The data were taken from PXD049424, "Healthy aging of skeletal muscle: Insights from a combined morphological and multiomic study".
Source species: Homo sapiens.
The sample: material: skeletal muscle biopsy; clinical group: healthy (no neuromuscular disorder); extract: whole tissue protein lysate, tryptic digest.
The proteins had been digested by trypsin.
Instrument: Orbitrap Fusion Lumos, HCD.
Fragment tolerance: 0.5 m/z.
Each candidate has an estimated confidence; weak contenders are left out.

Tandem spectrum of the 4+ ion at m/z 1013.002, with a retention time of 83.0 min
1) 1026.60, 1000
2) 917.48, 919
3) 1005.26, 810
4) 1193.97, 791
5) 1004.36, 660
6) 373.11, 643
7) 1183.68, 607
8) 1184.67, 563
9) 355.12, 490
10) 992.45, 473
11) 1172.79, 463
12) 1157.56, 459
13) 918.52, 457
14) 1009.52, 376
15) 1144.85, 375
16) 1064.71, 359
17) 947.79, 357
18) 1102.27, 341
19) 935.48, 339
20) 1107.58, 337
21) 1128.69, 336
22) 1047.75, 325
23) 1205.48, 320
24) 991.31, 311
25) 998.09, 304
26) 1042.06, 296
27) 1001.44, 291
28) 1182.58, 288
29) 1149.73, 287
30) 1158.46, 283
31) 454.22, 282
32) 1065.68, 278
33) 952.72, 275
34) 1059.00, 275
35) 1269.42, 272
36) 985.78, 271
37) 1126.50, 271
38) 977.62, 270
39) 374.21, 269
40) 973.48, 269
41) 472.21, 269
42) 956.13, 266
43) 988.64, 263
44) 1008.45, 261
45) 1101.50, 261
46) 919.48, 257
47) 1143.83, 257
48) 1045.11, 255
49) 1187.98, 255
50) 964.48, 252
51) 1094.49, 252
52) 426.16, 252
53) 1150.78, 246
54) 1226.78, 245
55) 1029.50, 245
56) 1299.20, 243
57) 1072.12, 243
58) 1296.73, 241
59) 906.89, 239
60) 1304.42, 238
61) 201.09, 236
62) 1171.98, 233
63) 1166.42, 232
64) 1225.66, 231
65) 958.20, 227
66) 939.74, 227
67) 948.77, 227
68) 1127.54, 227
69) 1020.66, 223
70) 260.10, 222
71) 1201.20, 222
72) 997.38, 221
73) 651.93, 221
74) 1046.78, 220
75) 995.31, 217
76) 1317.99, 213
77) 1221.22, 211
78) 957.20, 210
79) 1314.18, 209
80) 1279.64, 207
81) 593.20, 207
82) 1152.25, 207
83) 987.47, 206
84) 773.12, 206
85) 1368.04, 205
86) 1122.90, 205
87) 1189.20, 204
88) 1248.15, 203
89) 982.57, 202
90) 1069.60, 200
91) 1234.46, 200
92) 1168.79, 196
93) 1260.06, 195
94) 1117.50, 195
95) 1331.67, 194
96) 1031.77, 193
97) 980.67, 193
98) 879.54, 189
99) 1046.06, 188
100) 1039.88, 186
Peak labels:
m/z 260.10: y2
m/z 917.48: y8
m/z 1183.68: y10
m/z 1296.73: y11
m/z 773.12: y13^2
m/z 1004.36: y17^2
m/z 1182.58: y20^2
m/z 1304.42: y22^2
m/z 1026.60: y26^3
m/z 373.11: b3
m/z 472.21: b4
m/z 973.48: b8
m/z 964.48: b16^2
m/z 1029.50: y9-NH3
m/z 1279.64: y11-NH3
m/z 355.12: b3-H2O
m/z 454.22: b4-H2O
m/z 918.52: y8 isotope
m/z 1184.67: y10 isotope
Candidate: EDQVMQQNPPKFDKIEDMAM(ox)LTFLHEPAVLYNLK (75%); EDQVMQQNPPKFDKIEDM(ox)AMLTFLHEPAVLYNLK (25%)
Protein's organism: Homo sapiens
Observed mass: 4047.979 Da